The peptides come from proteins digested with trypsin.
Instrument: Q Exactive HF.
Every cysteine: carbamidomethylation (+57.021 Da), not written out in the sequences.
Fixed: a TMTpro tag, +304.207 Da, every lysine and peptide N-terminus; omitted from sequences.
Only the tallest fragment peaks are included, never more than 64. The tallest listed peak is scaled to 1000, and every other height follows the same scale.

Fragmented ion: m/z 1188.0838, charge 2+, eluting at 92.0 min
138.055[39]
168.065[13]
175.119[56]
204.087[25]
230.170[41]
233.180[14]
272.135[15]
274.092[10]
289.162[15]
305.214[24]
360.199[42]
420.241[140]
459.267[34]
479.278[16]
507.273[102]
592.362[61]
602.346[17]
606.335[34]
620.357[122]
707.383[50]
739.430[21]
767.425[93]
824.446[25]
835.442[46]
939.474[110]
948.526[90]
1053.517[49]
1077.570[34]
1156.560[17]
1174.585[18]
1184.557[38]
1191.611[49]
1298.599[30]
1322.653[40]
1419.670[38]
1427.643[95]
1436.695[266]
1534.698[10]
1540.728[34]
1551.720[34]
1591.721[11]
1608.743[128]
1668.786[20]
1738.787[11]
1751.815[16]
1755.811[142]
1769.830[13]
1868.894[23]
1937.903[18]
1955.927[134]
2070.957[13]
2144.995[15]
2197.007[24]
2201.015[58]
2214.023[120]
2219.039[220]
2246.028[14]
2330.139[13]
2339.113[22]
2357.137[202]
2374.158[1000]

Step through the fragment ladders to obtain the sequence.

Precursor (2+) at m/z 1188.0838: neutral mass 2374.153 Da.

Beginning at water plus a proton (19.018), read the y ions from the C-terminus:
y1 175.119: +156.101 = R
y2 289.162: +114.043 = N
y3 360.199: +71.037 = A
y4 459.267: +99.068 = V
y5 606.335: +147.068 = F
y6 707.383: +101.048 = T
y7 835.442: +128.059 = Q
y8 948.526: +113.084 = L/I
y9 1077.570: +129.044 = E
y10 1191.611: +114.041 = N
y11 1322.653: +131.042 = M
y12 1436.695: +114.042 = N
y13 1551.720: +115.025 = D
y14 1608.743: +57.023 = G
y15 1755.811: +147.068 = F
y16 1868.894: +113.083 = L/I
y17 1955.927: +87.033 = S
Mass difference, last y ion to MH+: 419.23 = D with the terminal +304.21

b series, N-terminal residue first, counted from a proton (1.007):
b1 420.241: +419.234 = D with the terminal +304.21
b2 507.273: +87.032 = S
b3 620.357: +113.084 = L/I
b4 767.425: +147.068 = F
b5 824.446: +57.021 = G
b6 939.474: +115.028 = D
b7 1053.517: +114.043 = N
b8 1184.557: +131.040 = M
b9 1298.599: +114.042 = N
b10 1427.643: +129.044 = E
b11 1540.728: +113.085 = L/I
b12 1668.786: +128.058 = Q
b13 1769.830: +101.044 = T

Match = DSIFGDNMNELQTFVANR, mass (calc.) = 2374.155 Da. The steps do not tell L from I, so the letters chosen there are not shown by the ladders.

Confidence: high
Assigned peaks: y1 (175.12), y2-17 (272.14), y2 (289.16), intact tag (305.21), y3 (360.20), b1 (420.24), y4 (459.27), a2 (479.28), b2 (507.27), a3 (592.36), b3-18 (602.35), y5 (606.34), b3 (620.36), y6 (707.38), a4 (739.43), b4 (767.43), b5 (824.45), y7 (835.44), b6 (939.47), y8 (948.53), b7 (1053.52), y9 (1077.57), a8 (1156.56), y10-17 (1174.59), b8 (1184.56), y10 (1191.61), b9 (1298.60), y11 (1322.65), y12-17 (1419.67), b10 (1427.64), y12 (1436.70), y13-17 (1534.70), b11 (1540.73), y13 (1551.72), y14-17 (1591.72), y14 (1608.74), b12 (1668.79), y15-17 (1738.79), b13-18 (1751.82), y15 (1755.81), b13 (1769.83), y16 (1868.89), y17-18 (1937.90), y17 (1955.93)